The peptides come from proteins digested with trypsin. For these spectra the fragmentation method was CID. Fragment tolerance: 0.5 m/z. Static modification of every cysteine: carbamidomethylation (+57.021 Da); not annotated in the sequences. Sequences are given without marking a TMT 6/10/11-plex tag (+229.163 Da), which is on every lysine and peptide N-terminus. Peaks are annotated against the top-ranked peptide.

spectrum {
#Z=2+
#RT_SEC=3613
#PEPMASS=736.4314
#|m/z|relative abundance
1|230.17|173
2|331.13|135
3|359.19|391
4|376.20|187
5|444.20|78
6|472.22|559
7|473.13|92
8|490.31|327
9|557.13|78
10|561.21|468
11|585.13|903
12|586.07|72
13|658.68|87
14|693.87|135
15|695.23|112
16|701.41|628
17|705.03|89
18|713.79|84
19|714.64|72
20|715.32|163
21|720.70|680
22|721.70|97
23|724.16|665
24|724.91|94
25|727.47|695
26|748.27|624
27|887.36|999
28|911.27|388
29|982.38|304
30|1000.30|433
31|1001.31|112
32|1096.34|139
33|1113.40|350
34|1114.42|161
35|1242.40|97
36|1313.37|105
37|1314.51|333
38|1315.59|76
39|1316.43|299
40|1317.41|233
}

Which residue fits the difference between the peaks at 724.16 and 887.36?
A gap of 163.20 fits tyrosine (Y), residue mass 163.06.

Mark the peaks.
887.36: y5, 585.13: b3, 727.47: parent-H2O^2+, 724.16: y4, 748.27: b4, 472.22: b2, 561.21: y3, 1000.30: y6, 359.19: b1, 911.27: b5, 1113.40: y7, 490.31: y2, 982.38: b6, 376.20: y1, 1114.42: y7 iso1, 1096.34: b7, 331.13: a1, 1001.31: y6 iso1, 473.13: b2 iso1, 586.07: b3 iso1

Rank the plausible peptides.
ELLYYANK
Confidence: 99%

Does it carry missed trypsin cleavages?
No, none.

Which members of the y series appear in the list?
y1, y2, y3, y4, y5, y6 and y7.